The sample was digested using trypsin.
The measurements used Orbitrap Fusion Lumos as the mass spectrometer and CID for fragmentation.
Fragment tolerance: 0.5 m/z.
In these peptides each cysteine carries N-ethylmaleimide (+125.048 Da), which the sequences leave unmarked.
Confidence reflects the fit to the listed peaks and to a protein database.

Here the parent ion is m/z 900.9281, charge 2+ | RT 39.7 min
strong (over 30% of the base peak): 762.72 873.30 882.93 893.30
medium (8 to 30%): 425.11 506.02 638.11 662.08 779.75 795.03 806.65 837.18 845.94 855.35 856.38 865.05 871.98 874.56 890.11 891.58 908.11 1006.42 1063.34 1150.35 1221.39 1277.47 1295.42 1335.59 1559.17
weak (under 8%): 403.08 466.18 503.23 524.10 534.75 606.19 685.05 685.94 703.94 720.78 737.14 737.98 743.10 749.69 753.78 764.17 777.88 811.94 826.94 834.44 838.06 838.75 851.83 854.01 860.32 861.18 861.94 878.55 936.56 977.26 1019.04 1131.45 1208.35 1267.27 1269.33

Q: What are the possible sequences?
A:
#1 STNYNGTGLPGTNVYSR - 99%

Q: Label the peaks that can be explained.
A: y3 425.11 | y4 524.10 | y5 638.11 | y8 893.30 | y9 1006.42 | y10 1063.34 | y12 1221.39 | y13 1335.59 | y14^2+ 749.69 | y15^2+ 806.65 | b4 466.18 | b7 737.98 | b8 795.03 | b9 908.11 | b13 1277.47 | y4-18 506.02 | b9-18 890.11 | a10 977.26 | parent-18^2+ 891.58

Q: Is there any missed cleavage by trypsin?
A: None present.

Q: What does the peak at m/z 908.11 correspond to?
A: m/z 908.11 represents b9, namely the first 9 residues (STNYNGTGL), charge 1+.

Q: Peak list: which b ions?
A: b4, b7, b8, b9 and b13.